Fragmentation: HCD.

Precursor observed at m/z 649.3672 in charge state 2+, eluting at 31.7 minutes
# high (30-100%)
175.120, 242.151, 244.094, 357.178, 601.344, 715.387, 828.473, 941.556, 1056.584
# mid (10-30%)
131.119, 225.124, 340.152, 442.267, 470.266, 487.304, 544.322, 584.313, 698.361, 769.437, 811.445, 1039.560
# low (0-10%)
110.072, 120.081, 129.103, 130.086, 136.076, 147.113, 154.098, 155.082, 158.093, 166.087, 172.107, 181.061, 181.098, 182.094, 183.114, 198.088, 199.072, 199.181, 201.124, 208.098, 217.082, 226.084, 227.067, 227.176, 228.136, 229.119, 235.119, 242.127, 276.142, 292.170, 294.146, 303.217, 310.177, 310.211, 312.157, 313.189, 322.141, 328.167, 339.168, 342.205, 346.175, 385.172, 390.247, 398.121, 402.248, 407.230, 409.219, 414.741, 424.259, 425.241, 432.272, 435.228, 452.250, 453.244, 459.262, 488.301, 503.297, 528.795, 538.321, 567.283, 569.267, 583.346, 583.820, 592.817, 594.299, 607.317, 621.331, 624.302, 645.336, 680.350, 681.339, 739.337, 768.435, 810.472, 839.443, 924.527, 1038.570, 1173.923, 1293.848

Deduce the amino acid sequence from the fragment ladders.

The 2+ precursor ion, m/z 649.3672, has neutral mass 1296.720 Da.

y series from the C-terminal end, starting value H2O + H+ (19.018):
y1 175.120: +156.102 = R
y2 303.217: +128.097 = K
y3 390.247: +87.030 = S
y4 487.304: +97.057 = P
y5 544.322: +57.018 = G
y6 601.344: +57.022 = G
y7 715.387: +114.043 = N
y8 828.473: +113.086 = L/I
y9 941.556: +113.083 = L/I
y10 1056.584: +115.028 = D
Intact peptide (MH+) less the final y ion: 241.14 = tentatively L/I + Q, order unknown

Start at 1.007 (a proton) and follow the b series from the N-terminus:
b2 242.151: +241.144 = tentatively L/I + Q, order unknown
b3 357.178: +115.027 = D
b4 470.266: +113.088 = L/I
b5 583.346: +113.080 = L/I

Partial sequence: [gap 241.144]DLLNGGPSKR. Mass does not tell L from I, so L stands for either.

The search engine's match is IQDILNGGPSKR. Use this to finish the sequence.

The gap of 241.144 is IQ, calculated 241.143.
Calculated mass 1296.715 Da; observed 1296.720 Da.

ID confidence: very high, 99%
Annotated peaks: 357.18 b3, 1056.58 y10, 715.39 y7, 828.47 y8, 601.34 y6, 242.15 b2, 175.12 y1, 244.09 QD internal, 941.56 y9, 225.12 b2-NH3, 698.36 y7-NH3, 470.27 b4, 1039.56 y10-NH3, 487.30 y4, 544.32 y5, 442.27 a4, 584.31 y6-NH3, 340.15 b3-NH3, 201.12 DI-CO internal, 313.19 PSK internal, 342.21 DIL internal, 339.17 b3-H2O, 229.12 DI internal, 227.18 IL internal, 199.18 IL-CO internal, 228.14 LN internal, 924.53 y9-NH3, 1038.57 y10-H2O, 155.08 GP internal, 583.35 b5, 414.74 y8++, 452.25 b4-H2O, 583.82 y11-H2O++, 528.80 y10++, 158.09 y1-NH3, 292.17 y6-H2O++, 390.25 y3, 303.22 y2